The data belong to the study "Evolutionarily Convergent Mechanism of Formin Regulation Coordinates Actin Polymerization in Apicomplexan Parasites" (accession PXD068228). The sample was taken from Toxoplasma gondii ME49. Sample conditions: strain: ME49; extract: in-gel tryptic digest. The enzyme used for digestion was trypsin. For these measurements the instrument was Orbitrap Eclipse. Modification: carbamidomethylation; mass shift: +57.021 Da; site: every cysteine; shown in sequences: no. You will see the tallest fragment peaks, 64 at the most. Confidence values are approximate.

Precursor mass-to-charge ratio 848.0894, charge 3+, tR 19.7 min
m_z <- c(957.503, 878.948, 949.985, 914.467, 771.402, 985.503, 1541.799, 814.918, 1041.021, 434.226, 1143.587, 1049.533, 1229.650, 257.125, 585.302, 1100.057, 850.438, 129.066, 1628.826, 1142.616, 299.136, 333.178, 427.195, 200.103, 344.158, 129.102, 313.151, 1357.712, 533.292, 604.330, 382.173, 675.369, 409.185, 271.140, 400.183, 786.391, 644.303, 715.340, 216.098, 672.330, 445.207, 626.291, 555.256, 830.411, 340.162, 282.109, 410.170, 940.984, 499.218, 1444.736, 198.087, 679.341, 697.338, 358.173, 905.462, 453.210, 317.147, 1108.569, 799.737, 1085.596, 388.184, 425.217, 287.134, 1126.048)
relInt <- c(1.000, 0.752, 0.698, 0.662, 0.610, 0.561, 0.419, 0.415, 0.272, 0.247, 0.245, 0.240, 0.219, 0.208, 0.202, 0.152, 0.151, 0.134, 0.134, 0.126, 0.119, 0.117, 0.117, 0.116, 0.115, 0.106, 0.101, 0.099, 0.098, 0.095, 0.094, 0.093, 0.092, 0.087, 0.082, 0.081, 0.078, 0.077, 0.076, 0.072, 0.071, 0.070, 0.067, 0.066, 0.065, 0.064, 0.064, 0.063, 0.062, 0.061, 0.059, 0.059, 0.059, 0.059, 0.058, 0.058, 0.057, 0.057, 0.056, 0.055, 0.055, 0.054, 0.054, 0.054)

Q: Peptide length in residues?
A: 29 residues.

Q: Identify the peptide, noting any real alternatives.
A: GAQSTQAAAGASPSGASGKPGQAAVTGEK, probability 99%

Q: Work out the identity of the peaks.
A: y(3) +GEK = 333.178, y(4) +T = 434.226, y(5) +V = 533.292, y(6) +A = 604.330, y(7) +A = 675.369, y(10) +PGQ = 957.503, y(11) +K = 1085.596, y(12) +G = 1142.616, y(13) +S = 1229.650, y(15) +GA = 1357.712, y(16) +S = 1444.736, y(17) +P = 1541.799, y(17)(2+) = 771.402, y(18) +S = 1628.826, y(18)(2+) = 814.918, y(19)(2+) +A = 850.438, y(20)(2+) +G = 878.948, y(21)(2+) +A = 914.467, y(22)(2+) +A = 949.985, y(23)(2+) +A = 985.503, y(24)(2+) +Q = 1049.533, y(25)(2+) +T = 1100.057, b(2) +GA = 129.066, b(3) +Q = 257.125, b(4) +S = 344.158, b(5) +T = 445.207, b(7) +QA = 644.303, b(8) +A = 715.340, y(1)-18 = 129.102, y(21)-18(2+) = 905.462, y(22)-18(2+) = 940.984, y(24)-17(2+) = 1041.021, b(5)-18 = 427.195, b(6)-18 = 555.256, b(7)-18 = 626.291, int QS-18 = 198.087, int AQ = 200.103, int QS = 216.098, int QAA = 271.140, int AQS = 287.134, int QST-18 = 299.136, int GASP = 313.151, int QST = 317.147, int AQST = 388.184, int PSGAS = 400.183, int PGQAA = 425.217

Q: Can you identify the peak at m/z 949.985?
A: At m/z 949.985: y(22)(2+), corresponding to the last 22 residues (AAGASPSGASGKPGQAAVTGEK), charge 2+.

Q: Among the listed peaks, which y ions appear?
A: y3, y4, y5, y6, y7, y10, y11, y12, y13, y15, y16, y17, y18, y19, y20, y21, y22, y23, y24 and y25.

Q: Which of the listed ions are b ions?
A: b2, b3, b4, b5, b7 and b8.

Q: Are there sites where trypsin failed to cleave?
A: Count: 0.